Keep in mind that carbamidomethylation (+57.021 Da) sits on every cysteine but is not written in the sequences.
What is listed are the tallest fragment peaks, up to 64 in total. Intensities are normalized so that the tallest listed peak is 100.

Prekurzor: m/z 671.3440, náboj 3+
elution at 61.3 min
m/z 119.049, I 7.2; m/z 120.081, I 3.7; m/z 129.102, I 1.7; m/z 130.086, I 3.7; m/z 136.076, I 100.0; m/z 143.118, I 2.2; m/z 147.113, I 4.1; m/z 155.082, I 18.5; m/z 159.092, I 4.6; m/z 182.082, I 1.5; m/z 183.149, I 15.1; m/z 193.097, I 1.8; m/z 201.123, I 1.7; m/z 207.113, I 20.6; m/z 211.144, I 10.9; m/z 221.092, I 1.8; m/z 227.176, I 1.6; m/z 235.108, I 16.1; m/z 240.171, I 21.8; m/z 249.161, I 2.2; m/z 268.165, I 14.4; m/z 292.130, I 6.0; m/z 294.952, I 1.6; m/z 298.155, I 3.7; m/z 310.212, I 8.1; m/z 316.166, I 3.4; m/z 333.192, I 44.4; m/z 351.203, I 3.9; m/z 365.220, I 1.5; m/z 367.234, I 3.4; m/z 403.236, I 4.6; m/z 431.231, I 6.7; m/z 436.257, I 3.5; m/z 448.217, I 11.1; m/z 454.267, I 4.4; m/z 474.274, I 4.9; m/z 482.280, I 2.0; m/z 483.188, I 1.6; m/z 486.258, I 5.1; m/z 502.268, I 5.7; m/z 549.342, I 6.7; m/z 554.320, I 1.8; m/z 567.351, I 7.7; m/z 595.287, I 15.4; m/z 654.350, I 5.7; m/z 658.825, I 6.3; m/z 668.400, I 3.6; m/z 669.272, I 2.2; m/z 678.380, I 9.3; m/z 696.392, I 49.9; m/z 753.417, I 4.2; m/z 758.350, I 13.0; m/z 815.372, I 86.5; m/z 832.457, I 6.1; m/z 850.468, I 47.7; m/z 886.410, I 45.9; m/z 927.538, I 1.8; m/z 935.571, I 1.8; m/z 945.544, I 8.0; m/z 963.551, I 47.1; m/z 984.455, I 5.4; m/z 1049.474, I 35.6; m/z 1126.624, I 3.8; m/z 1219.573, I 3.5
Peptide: PIVGSLEPGIYAGYFDWK (confidence 99%)
Cleavages seen: 16 of 17
Assigned peaks: 120.081 (imm. F); 129.102 (y1-H2O); 130.086 (y1-NH3); 136.076 (imm. Y); 147.113 (y1); 155.082 (internal-PG); 159.092 (imm. W); 183.149 (a2); 193.097 (internal-GY-CO); 201.123 (internal-SL); 207.113 (internal-YA-CO); 211.144 (b2); 221.092 (internal-GY); 235.108 (internal-YA); 268.165 (internal-PGI); 292.130 (internal-YAG); 310.212 (b3); 316.166 (y2-NH3); 333.192 (y2); 367.234 (b4); 431.231 (internal-PGIY); 436.257 (b5-H2O); 448.217 (y3); 454.267 (b5); 483.188 (internal-GYFD); 502.268 (internal-PGIYA); 549.342 (b6-H2O); 567.351 (b6); 595.287 (y4); 658.825 (y11^2+); 668.400 (a7); 678.380 (b7-H2O); 696.392 (b7); 758.350 (y5); 815.372 (y6); 832.457 (b9-H2O); 850.468 (b9); 886.410 (y7); 945.544 (b10-H2O); 963.551 (b10); 1049.474 (y8); 1126.624 (b11); 1219.573 (y10)

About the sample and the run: The sample originates from Homo sapiens. Peptides were fragmented with HCD.